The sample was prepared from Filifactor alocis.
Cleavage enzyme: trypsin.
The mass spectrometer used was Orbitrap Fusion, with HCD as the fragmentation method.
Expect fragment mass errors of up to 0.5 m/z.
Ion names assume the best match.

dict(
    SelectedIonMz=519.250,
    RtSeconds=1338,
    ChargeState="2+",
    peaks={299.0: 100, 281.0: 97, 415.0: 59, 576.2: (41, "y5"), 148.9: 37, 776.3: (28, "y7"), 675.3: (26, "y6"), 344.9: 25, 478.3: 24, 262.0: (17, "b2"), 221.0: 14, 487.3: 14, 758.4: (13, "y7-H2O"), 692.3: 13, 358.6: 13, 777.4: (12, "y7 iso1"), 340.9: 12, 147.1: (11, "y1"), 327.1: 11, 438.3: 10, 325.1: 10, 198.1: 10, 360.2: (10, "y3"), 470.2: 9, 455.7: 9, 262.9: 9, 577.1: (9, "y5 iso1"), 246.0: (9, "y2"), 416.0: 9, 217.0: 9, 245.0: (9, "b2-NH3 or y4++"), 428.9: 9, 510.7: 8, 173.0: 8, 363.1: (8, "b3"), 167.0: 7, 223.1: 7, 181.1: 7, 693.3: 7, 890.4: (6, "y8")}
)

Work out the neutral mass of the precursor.
With 1.00728 as the proton mass, (m/z − 1.00728) × 2 = 1036.485 Da.

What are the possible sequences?
M[+15.9949]NTVSENVK
Confidence in the match: 0.99
Not ruled out: n/a

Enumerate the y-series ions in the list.
y1, y2, y3, y5, y6, y7 and y8.